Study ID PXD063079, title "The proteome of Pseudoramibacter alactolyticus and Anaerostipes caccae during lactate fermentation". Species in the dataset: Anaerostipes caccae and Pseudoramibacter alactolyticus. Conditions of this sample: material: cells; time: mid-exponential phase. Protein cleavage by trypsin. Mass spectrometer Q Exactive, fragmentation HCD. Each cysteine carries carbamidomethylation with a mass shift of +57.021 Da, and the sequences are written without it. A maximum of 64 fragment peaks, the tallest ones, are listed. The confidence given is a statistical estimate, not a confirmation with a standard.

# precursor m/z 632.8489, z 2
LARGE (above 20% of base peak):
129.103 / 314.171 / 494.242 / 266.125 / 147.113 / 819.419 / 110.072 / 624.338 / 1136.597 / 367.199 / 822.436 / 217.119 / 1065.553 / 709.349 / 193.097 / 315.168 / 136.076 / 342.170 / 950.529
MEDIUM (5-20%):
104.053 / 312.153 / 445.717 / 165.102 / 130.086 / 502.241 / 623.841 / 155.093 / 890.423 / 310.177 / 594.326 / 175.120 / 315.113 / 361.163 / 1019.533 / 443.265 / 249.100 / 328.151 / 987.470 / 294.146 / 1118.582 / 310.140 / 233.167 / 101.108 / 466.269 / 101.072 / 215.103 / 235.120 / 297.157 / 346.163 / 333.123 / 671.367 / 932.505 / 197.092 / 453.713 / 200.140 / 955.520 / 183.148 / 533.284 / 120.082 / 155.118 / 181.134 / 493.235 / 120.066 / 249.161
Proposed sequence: KADKLDQVGYK
Est. probability: 99%
Could also be: none in contention
Precursor mass error: +0.7 ppm
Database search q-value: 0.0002
Protein match: N5-carboxyaminoimidazole ribonucleotide mutase (purE, B0MGQ1)
Position in protein: 171-181
Measured neutral mass: 1263.683 Da
Assigned peaks:
101.072 → imm Q
101.108 → a1
129.103 → y1-H2O
130.086 → y1-NH3
136.076 → imm Y
147.113 → y1
200.140 → b2
297.157 → b3-H2O
310.177 → y2
315.168 → b3
367.199 → y3
443.265 → b4
466.269 → y4
533.284 → y9^2
594.326 → y5
623.841 → parent-H2O^2
624.338 → parent-NH3^2
671.367 → b6
709.349 → y6
822.436 → y7
932.505 → y8-H2O
950.529 → y8
955.520 → b9
1065.553 → y9
1118.582 → b10
1136.597 → y10